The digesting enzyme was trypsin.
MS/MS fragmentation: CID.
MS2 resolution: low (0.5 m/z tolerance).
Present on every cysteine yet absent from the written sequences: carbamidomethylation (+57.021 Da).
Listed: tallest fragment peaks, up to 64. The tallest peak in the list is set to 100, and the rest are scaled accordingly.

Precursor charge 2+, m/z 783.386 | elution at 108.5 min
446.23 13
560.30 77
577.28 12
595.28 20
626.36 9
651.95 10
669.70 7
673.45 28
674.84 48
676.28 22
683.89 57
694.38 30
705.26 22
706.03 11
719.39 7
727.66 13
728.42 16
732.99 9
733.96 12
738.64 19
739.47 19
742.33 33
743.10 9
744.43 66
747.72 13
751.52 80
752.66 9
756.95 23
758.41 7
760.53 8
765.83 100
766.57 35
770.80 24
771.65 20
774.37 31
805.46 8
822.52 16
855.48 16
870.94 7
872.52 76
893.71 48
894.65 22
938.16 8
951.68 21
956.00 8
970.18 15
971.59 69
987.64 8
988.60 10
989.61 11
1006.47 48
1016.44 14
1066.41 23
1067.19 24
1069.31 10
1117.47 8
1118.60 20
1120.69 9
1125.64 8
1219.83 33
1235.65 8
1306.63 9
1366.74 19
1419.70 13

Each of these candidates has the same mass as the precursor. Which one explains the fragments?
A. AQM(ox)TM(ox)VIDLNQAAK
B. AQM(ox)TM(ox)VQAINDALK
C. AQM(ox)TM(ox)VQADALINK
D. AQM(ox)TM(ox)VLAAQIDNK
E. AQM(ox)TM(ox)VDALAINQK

Pick B, AQM(ox)TM(ox)VQAINDALK. Matched b and y ions by option: 10 for A, 20 for B, 14 for C, 10 for D and 10 for E.

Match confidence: 99%
Ion assignments:
- y4+, 446.23
- y5+, 560.30
- b5-H2O+, 577.28
- b5+, 595.28
- y6+, 673.45
- b6-H2O+, 676.28
- y12++, 683.89
- b6+, 694.38
- y7+, 744.43
- prec-H2O++, 774.37
- b7-NH3+, 805.46
- b7+, 822.52
- y8-NH3+, 855.48
- y8+, 872.52
- y9+, 971.59
- b9+, 1006.47
- y10+, 1118.60
- b10+, 1120.69
- y11+, 1219.83
- b11+, 1235.65
- b12+, 1306.63
- y12+, 1366.74
- b13+, 1419.70